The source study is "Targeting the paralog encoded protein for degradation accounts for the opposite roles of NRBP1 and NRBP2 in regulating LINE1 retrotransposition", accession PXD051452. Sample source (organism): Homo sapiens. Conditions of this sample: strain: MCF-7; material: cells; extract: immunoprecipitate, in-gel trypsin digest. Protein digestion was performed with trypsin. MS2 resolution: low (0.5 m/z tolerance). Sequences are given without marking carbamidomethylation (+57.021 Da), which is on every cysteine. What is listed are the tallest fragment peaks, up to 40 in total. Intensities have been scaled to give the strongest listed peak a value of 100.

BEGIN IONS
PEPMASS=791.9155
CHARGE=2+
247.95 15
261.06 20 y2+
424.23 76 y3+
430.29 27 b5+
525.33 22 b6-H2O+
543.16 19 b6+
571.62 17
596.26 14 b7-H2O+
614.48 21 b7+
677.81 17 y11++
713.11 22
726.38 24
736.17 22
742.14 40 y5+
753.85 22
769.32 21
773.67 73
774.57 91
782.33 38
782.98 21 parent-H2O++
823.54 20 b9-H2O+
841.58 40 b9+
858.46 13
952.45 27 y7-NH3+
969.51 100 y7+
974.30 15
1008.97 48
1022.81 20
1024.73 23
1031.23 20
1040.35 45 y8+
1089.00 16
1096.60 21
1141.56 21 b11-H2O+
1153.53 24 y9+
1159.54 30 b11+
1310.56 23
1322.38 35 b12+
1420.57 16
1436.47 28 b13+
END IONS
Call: AASSLLANLW(kyn)QYNK
Conf.: fairly confident
Other possibilities: none found
Elemental formula: C71H111N19O22 | Source protein: Plakophilin-3 (PKP3, Q9Y446) | Species: Homo sapiens | Residues the ladder does not order: A1-S3, S4-L5, N8-L9, W10-Q11